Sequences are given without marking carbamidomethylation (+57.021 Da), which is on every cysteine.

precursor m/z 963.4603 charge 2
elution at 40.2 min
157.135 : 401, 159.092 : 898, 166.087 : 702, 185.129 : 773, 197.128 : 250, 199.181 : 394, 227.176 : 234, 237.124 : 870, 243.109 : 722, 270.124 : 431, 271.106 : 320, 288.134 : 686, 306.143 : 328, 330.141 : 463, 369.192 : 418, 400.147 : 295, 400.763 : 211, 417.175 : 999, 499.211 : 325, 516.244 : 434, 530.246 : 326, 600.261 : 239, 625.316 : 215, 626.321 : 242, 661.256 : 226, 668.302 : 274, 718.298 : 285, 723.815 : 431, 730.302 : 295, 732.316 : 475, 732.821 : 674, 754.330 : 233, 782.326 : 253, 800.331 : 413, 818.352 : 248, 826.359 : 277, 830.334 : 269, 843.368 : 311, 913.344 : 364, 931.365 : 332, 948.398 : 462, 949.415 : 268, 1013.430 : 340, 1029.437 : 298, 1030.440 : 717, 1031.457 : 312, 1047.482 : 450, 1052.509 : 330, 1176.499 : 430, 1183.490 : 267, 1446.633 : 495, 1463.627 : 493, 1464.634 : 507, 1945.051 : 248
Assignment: WTVDNNSMVSSNQIIAF (90%)
Mods: none
Formula: C84H128N22O28S
Calculated monoisotopic mass: 1924.8989 Da
Bonds covered: 5 of 16
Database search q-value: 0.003
Stretches of unproven order: W1-T2, V3-M8, V9-Q13
Labelled peaks: imm W (159.092) | y1 (166.087) | y2 (237.124) | b2-H2O (270.124) | b2 (288.134) | int(SNQ) (330.141) | b3-H2O (369.192) | int(SSNQ) (417.175) | b7-NH3 (800.331) | b8-NH3 (931.365) | b8 (948.398) | b9-H2O (1029.437) | b9-NH3 (1030.440) | b13 (1463.627) | b13 iso1 (1464.634)

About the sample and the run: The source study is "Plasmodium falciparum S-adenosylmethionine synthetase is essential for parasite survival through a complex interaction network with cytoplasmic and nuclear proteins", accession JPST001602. Sample details: organism: Plasmodium falciparum; strain: NF54; extract: streptavidin pull-down of biotinylated proteins; method: nanoLC-MS/MS Orbitrap Exploris 480 DDA positive mode. The proteins underwent trypsin digestion. Fragmented using HCD.